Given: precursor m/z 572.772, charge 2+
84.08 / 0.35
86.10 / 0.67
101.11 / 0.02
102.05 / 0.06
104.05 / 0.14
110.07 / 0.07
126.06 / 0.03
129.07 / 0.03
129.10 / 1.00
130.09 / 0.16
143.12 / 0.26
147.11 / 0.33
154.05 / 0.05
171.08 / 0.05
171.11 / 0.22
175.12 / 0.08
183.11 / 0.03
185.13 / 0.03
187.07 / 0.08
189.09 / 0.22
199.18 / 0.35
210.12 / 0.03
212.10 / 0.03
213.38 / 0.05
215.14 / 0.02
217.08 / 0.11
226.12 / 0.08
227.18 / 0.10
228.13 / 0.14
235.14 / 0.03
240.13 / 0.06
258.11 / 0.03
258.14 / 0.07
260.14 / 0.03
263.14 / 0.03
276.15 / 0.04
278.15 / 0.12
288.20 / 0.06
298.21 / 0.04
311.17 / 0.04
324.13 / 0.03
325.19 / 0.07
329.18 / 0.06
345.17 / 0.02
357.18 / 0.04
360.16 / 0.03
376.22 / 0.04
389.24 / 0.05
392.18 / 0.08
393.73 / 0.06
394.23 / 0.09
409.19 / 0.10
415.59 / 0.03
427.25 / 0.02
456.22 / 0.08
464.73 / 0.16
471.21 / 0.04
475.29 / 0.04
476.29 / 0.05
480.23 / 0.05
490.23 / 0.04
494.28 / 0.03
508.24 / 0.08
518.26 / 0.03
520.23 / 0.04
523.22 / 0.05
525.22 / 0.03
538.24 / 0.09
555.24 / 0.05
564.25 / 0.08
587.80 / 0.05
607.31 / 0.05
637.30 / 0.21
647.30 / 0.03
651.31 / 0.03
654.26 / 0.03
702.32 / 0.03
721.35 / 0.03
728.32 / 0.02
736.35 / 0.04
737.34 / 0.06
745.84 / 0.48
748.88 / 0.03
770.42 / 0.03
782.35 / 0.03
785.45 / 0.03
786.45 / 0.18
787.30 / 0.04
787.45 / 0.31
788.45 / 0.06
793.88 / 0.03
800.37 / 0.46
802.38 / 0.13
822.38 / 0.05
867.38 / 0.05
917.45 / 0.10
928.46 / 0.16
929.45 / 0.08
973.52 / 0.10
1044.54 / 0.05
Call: SEKYVEMMK
How sure: almost certain
Mods: none; Monoisotopic mass: 1143.5304 Da; Share of listed intensity explained: 44%; Bonds covered: 7 of 8; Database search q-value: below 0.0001; Source protein: Chaperonin GroEL (groEL, A0ABY0TZC6); Measured neutral mass: 1143.529 Da
Matched peaks:
ion	m/z
y1-H2O	129.10
y6	800.37
K-NH3 immonium	84.08
y1	147.11
a2	189.09
y5	637.30
y1-NH3	130.09
y7++	464.73
y7	928.46
M immonium	104.05
y2	278.15
b2	217.08
y3	409.19
y4	538.24
b4	508.24
int YVE	392.18
parent-NH3++	564.25
y7-NH3++	456.22
E immonium	102.05
b5	607.31
int YVEM	523.22
b7	867.38
b6	736.35
b4-H2O	490.23
int VEM	360.16
y6-H2O	782.35
y2-H2O	260.14
K immonium	101.11
b3	345.17
Looks chimeric with: VAGEPNVSIQK (2+, m/z 571.31): b2 171.11, b3 228.13, b4 357.18, y4 475.29, y7 785.45

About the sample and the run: The specimen is from Maribacter sp. MAR_2009_72. The study asks how particle-associated Maribacter strains degrade laminarin without a canonical polysaccharide utilization locus. Maribacter sp. MAR_2009_72 was grown on limiting casamino acids alone or with added laminarin, glucose or galactose, in triplicate cultures, and whole-cell proteomes were compared. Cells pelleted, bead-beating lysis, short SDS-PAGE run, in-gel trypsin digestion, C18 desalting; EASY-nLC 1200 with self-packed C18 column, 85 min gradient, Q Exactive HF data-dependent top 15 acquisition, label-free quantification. The sample: strain: MAR_2009_72 (DSM 29384); material: cells; medium: HaHa_100V with 0.3 g/L casamino acids; treatment: galactose; dose: 2 g/L; time: harvest at OD600 0.25. Digestion enzyme: trypsin. Fragment spectra were generated by HCD and measured on Q Exactive HF.